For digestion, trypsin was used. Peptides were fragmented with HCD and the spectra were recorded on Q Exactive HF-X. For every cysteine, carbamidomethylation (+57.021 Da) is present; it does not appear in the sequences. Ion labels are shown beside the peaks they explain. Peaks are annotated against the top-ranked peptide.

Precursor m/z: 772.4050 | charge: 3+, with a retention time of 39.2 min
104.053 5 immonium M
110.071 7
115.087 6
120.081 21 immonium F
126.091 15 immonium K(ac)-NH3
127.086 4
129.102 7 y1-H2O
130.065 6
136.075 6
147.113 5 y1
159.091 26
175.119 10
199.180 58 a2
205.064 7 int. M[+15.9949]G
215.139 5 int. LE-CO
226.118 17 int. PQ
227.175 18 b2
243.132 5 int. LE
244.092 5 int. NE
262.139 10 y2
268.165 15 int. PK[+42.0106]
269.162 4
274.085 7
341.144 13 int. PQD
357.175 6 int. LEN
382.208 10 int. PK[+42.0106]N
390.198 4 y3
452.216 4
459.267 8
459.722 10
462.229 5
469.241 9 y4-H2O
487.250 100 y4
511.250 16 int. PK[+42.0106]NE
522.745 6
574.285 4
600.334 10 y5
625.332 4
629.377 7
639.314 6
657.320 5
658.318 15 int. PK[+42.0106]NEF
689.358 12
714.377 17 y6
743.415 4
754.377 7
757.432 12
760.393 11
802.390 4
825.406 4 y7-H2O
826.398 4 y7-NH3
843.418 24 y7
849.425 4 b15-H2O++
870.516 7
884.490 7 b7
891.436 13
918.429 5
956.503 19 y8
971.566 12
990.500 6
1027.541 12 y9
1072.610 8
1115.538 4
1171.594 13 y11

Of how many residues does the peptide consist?
The peptide has 20 residues.

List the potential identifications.
LIPK[+42.0106]NEFLM[+15.9949]GSALENLPQDK (0.99)

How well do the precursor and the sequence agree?
Since the calculated m/z is 772.4032, the error works out to +2.3 ppm.